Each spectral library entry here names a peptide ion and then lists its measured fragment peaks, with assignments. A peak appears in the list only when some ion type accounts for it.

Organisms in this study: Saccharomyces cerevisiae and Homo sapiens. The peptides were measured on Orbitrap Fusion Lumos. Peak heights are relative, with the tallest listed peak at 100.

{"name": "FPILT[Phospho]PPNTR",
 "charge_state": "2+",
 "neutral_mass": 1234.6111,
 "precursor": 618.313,
 "data": [[584.316, 100, "y5"], [120.081, 55, "imm(F)"], [544.780, 26, "y9++"], [667.353, 22, "y6-H3PO4"], [245.128, 18, "b2"], [780.435, 18, "y7-H3PO4"], [554.334, 15, "b5-H3PO4"], [569.325, 14, "precursor-H3PO4++"], [217.134, 13, "a2"], [495.788, 13, "y9-H3PO4++"], [211.144, 13, "int PI"], [991.503, 12, "y8"], [358.213, 11, "b3"], [324.227, 11, "int PIL"], [183.149, 9, "int PI-CO"], [893.518, 9, "y8-H3PO4"], [878.415, 8, "y7"]]}
Conf.: high, 99%

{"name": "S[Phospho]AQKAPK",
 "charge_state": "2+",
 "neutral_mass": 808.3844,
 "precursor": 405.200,
 "data": [[244.165, 100, "y2"], [129.102, 77, "y1-H2O"], [315.203, 38, "y3"], [226.155, 25, "y2-H2O"], [147.113, 25, "y1"], [130.086, 20, "y1-NH3"], [565.308, 19, "b6-H3PO4"], [443.296, 15, "y4"], [101.071, 10, "imm(Q)"]]}
Conf.: high, 99%